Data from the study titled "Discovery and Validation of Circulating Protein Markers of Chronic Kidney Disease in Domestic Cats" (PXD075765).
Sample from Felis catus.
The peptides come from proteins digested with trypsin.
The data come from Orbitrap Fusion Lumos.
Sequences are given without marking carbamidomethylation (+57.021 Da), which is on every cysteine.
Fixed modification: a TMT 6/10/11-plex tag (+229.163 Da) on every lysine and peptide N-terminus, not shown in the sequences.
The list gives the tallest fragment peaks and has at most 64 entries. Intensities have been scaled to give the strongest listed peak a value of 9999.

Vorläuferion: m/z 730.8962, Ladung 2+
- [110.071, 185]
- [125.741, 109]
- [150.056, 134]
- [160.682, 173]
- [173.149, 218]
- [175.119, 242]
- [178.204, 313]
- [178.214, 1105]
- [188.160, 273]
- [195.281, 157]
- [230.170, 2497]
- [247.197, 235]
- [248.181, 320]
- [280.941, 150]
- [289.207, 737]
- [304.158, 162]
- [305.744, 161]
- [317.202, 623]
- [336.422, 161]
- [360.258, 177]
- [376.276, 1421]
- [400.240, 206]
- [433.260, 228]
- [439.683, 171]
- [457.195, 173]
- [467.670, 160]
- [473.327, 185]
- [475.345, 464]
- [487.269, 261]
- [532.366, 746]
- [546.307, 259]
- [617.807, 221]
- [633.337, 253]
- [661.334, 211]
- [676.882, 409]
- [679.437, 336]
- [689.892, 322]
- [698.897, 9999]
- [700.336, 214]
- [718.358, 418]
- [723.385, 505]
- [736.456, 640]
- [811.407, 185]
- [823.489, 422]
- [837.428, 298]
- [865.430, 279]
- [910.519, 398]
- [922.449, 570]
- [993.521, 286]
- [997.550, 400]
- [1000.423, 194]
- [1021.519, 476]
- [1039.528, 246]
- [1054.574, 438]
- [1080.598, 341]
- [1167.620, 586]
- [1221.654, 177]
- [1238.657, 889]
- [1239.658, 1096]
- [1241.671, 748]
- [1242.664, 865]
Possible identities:
* SM[Oxidation]SSSGFGVK (prob. 99%)
Modifications: oxidation on M2; Formula: C57[13C]8H107N13[15N]2O20S; Precursor mass error: +2.2 ppm; Backbone bonds with an ion: 9 of 9; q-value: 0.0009; Protein: MACPF domain-containing protein (DNER, A0ABI8A6C1); Protein positions: 422-431; Organism: Felis catus; Observed mass: 1459.778 Da; Order not fixed by the main ion series: none
Peaks accounted for: 230.170 -> tag ion; 289.207 -> a1+; 317.202 -> b1+; 376.276 -> y1+; 400.240 -> b2-CH4SO+; 475.345 -> y2+; 487.269 -> b3-CH4SO+; 532.366 -> y3+; 661.334 -> b5-CH4SO+; 679.437 -> y4+; 698.897 -> precursor-CH4SO++; 718.358 -> b6-CH4SO+; 736.456 -> y5+; 823.489 -> y6+; 865.430 -> b7-CH4SO+; 910.519 -> y7+; 922.449 -> b8-CH4SO+; 997.550 -> y8+; 1021.519 -> b9-CH4SO+